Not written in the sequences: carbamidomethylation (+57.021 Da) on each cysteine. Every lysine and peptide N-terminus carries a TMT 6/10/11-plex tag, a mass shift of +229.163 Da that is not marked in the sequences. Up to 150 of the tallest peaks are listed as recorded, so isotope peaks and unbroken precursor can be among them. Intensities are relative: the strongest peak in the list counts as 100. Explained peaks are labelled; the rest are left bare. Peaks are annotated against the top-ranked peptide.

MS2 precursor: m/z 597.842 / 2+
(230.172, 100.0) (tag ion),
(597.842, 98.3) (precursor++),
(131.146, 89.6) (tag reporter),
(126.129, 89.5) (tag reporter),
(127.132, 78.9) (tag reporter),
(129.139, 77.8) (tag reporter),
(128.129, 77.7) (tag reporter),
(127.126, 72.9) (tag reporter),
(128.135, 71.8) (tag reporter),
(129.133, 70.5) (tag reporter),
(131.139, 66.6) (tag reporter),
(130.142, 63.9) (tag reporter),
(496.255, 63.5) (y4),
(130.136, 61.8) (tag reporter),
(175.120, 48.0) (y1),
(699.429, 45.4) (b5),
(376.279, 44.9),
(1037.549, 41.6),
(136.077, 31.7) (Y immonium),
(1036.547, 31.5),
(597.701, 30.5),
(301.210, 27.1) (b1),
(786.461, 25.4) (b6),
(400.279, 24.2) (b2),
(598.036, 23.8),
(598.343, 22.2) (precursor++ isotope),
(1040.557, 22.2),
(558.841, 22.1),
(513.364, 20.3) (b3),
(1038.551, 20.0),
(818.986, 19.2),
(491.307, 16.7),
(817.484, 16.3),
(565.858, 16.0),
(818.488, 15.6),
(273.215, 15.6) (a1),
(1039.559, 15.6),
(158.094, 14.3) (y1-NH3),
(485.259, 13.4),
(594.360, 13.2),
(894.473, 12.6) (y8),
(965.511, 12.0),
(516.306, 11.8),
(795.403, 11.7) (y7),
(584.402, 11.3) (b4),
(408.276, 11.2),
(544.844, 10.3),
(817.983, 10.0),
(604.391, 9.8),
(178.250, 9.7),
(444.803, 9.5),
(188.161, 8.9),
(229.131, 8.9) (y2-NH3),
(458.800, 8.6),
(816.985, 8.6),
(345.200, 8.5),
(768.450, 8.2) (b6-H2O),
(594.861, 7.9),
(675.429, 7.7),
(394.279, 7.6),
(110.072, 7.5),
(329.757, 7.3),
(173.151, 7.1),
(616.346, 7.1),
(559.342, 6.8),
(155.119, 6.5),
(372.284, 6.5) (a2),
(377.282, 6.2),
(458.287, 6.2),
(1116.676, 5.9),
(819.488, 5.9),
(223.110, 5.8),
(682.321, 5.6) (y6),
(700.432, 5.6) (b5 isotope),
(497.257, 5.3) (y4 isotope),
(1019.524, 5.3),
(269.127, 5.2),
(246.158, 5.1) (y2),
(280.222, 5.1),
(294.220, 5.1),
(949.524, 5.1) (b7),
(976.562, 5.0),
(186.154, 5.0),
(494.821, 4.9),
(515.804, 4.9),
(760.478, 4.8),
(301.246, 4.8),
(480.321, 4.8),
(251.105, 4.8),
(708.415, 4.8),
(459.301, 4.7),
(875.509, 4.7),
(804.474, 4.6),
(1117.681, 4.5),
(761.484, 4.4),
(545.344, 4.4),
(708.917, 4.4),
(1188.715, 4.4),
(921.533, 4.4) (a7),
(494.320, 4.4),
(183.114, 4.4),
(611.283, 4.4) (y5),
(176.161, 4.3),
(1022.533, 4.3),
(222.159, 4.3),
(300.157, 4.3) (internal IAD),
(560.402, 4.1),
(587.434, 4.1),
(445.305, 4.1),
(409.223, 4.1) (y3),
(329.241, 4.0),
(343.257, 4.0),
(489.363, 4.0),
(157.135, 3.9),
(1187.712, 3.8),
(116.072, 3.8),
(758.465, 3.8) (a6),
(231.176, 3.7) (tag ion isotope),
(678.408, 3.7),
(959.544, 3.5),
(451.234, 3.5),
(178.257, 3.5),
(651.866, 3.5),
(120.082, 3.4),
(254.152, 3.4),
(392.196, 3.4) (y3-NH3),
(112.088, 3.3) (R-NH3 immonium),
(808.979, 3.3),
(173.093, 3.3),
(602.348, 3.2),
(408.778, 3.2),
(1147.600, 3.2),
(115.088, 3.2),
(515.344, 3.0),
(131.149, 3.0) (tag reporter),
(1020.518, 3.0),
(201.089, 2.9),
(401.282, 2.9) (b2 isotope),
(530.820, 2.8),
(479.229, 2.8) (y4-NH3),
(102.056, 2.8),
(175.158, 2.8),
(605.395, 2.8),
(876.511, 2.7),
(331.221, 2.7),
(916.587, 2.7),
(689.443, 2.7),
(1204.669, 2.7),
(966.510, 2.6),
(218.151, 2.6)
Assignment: AVIADSYAR [0.99]
PTMs: only the fixed ones
Matched intensity: 64%
Bonds covered: 8 of 8
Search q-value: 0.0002
Species: Desulfitobacterium hafniense
Order not shown by the fragments: none

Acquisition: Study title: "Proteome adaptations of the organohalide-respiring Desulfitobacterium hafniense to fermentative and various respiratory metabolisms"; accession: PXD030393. The sample was sourced from Desulfitobacterium hafniense DCB-2. Sample conditions: strain: DCB-2; material: cells; extract: OFF-Gel peptide fraction; fraction: 02. The proteins were cleaved with trypsin. Acquisition details: instrument Orbitrap Fusion Lumos, fragmentation HCD.